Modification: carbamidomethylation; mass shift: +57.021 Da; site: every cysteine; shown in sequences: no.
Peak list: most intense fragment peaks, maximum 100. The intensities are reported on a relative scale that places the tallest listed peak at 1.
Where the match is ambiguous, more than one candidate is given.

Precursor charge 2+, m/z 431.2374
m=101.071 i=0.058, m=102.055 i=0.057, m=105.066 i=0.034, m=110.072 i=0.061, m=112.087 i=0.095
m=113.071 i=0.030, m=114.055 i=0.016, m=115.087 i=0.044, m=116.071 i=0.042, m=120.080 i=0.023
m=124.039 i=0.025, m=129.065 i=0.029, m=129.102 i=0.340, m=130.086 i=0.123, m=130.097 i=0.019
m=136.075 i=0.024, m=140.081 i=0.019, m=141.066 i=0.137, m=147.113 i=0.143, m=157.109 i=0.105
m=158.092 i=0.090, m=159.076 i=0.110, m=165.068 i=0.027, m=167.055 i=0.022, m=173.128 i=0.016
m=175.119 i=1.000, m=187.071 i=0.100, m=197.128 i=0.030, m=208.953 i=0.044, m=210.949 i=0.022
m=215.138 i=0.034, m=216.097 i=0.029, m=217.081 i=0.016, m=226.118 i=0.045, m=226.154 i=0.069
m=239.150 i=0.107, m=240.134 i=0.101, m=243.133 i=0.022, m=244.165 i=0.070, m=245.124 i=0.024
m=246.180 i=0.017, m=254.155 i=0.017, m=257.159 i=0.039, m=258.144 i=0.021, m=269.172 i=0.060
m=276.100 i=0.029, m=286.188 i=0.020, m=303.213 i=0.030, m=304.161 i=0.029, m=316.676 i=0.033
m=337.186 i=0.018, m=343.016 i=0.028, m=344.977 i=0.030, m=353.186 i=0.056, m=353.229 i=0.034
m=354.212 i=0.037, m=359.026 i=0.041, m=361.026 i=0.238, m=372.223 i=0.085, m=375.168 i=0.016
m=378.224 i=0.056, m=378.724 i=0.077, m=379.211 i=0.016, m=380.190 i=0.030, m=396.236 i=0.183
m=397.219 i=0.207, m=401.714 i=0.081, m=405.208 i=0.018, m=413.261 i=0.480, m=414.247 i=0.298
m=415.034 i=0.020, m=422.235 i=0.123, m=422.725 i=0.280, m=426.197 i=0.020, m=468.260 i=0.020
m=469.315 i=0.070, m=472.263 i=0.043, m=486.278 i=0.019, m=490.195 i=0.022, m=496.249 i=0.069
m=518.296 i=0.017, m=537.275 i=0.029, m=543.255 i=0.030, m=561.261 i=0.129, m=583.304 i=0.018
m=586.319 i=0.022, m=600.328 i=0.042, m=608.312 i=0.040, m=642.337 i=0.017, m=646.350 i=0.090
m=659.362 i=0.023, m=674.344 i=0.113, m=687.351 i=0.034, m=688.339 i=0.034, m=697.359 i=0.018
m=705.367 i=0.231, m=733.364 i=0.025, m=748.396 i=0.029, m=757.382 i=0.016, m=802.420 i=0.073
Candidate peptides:
1) RPAFQSR, probability 99%
PTMs: none; Molecular formula: C37H60N14O10; Monoisotopic mass: 860.4617 Da; Error: -1.7 ppm; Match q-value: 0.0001; Protein's organism: Mus musculus; Precursor neutral mass: 860.460 Da; Order not shown by the fragments: none
Ion assignments:
- 101.071: imm Q
- 112.087: imm R-NH3
- 120.080: imm F
- 157.109: y1-H2O
- 158.092: y1-NH3
- 175.119: y1
- 245.124: y2-NH3
- 353.186: y6 2+
- 422.235: precursor-H2O 2+
- 422.725: precursor-NH3 2+
- 472.263: b4
- 537.275: y4
- 583.304: b5-NH3
- 600.328: b5
- 608.312: y5
- 659.362: a6
- 687.351: b6
- 688.339: y6-NH3
- 705.367: y6

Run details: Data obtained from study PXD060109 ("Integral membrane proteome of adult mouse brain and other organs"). Sample source (organism): Mus musculus. Conditions of this sample: genotype: wild type; material: spleen; extract: integral membrane fraction (carbonate-extracted); time: adult. The digest was prepared with trypsin.